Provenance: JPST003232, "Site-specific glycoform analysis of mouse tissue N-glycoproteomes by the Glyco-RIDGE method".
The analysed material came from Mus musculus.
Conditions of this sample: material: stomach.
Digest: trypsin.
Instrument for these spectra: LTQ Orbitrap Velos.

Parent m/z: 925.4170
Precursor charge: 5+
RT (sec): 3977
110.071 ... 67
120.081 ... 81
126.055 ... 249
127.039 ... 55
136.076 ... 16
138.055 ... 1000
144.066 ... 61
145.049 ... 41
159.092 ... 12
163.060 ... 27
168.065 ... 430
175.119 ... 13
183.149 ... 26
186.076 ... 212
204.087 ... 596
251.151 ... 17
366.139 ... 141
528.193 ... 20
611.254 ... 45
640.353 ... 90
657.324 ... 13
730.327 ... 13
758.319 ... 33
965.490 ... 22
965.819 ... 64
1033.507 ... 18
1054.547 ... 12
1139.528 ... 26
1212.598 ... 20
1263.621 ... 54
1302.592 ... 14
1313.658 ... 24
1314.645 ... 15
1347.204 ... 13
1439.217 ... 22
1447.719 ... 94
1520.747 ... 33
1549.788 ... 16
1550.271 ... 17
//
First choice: LHSLRN(HexNAc4Hex6Fuc1)ATEGLWTGTGLEDHGLASR at M+1, probability 0.90
Modifications: an N-glycan of composition HexNAc4Hex6Fuc1 on N6
Calculated mass: 4621.0448 Da
Matched intensity: 79%
Protein's organism: Mus musculus
Observed mass: 4622.049 Da (M+1 peak)
Assignments: oxonium HexNAc fragment 138.055; oxonium HexNAc 204.087; oxonium HexNAc-2H2O 168.065; oxonium HexNAc-H2O 186.076; oxonium HexHexNAc 366.139; Y1++ 1447.719; y6+ 640.353; immonium H 110.071; Y1+++ M+1 965.819; oxonium HexNAc fragment 144.066; Y1+Fuc++ 1520.747; y13+ 1313.658; Y1+++ 965.490; y12+ 1212.598; oxonium Hex2HexNAc 528.193; b2+ 251.151; y13++ 657.324; y1+ 175.119; immonium W 159.092; y10+ 1054.547